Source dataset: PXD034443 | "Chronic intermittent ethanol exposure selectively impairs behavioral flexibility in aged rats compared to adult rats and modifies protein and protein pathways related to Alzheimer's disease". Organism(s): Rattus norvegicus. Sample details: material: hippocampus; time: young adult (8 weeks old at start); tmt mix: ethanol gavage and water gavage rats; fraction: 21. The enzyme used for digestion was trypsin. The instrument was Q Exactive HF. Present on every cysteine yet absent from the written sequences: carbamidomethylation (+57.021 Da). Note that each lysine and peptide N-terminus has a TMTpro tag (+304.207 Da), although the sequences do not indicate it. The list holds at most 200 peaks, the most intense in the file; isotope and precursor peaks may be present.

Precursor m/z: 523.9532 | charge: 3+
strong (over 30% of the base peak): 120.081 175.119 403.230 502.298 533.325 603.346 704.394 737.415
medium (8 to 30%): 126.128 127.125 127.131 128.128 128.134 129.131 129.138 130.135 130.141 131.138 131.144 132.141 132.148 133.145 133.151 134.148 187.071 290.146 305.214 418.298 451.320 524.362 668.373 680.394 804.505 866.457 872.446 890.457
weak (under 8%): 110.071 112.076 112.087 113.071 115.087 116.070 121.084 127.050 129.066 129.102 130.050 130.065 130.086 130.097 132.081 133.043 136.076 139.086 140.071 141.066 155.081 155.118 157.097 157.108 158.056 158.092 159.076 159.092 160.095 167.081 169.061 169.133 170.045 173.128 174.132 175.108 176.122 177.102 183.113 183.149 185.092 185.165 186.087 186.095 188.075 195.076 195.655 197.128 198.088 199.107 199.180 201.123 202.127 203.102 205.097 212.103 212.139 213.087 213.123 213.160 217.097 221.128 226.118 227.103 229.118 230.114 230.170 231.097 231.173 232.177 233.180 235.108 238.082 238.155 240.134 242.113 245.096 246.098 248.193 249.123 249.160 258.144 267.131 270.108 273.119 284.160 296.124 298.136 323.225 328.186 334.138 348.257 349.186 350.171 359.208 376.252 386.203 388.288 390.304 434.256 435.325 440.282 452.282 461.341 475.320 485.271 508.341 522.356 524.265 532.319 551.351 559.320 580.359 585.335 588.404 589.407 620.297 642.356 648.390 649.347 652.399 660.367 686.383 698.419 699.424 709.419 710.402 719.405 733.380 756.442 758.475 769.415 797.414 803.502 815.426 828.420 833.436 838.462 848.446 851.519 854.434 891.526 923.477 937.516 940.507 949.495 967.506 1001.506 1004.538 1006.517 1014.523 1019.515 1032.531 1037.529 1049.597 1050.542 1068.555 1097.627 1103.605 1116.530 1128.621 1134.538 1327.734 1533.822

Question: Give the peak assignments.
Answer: 175.12 [y_1] | 290.15 [y_2] | 403.23 [y_3] | 502.30 [y_4] | 603.35 [y_5] | 704.39 [y_6] | 833.44 [y_7] | 890.46 [y_8] | 1037.53 [y_9] | 418.30 [b_1] | 533.33 [b_2] | 680.39 [b_3] | 737.42 [b_4] | 866.46 [b_5] | 967.51 [b_6] | 1068.56 [b_7] | 157.11 [y_1-H2O] | 158.09 [y_1-NH3] | 273.12 [y_2-NH3] | 386.20 [y_3-NH3] | 485.27 [y_4-NH3] | 585.34 [y_5-H2O] | 686.38 [y_6-H2O] | 815.43 [y_7-H2O] | 872.45 [y_8-H2O] | 1019.52 [y_9-H2O] | 1134.54 [y_10-H2O] | 719.41 [b_4-H2O] | 848.45 [b_5-H2O] | 949.50 [b_6-H2O] | 1050.54 [b_7-H2O] | 390.30 [a_1] | 652.40 [a_3] | 709.42 [a_4] | 838.46 [a_5] | 159.08 [int GE-CO] | 169.06 [int GE-H2O] | 173.13 [int TV-CO] | 175.11 [int TT-CO] | 177.10 [int FG-CO] | 183.11 [int TV-H2O] | 185.09 [int TT-H2O] | 185.17 [int VL-CO] | 187.07 [int GE] | 201.12 [int TV] | 203.10 [int TT] | 205.10 [int FG] | 213.09 [int ET-H2O] | 213.16 [int VL] | 229.12 [int LD] | 231.10 [int ET] | 328.19 [int VLD] | 334.14 [int FGE] | 112.09 [imm(R-NH3)] | 120.08 [imm(F)] | 305.21 [tag ion] | 126.13 [tag reporter] | 127.13 [tag reporter] | 127.13 [tag reporter] | 128.13 [tag reporter] | 128.13 [tag reporter] | 129.13 [tag reporter] | 129.14 [tag reporter] | 130.14 [tag reporter] | 130.14 [tag reporter] | 131.14 [tag reporter] | 131.14 [tag reporter] | 132.14 [tag reporter] | 132.15 [tag reporter] | 133.15 [tag reporter] | 133.15 [tag reporter] | 134.15 [tag reporter] | 121.08 [imm(F) isotope] | 174.13 [int TV-CO isotope] | 176.12 [y_1 isotope] | 186.10 [int TT-H2O isotope] | 188.08 [int GE isotope] | 202.13 [int TV isotope]

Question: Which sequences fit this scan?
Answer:
1. LDFGETTVLDR: 99%

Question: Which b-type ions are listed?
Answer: b1, b2, b3, b4, b5, b6 and b7.

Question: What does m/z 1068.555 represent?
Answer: For m/z 1068.555, the assignment is b_7: the first 7 residues (LDFGETT), charge 1+.

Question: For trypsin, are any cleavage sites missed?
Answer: The peptide contains none.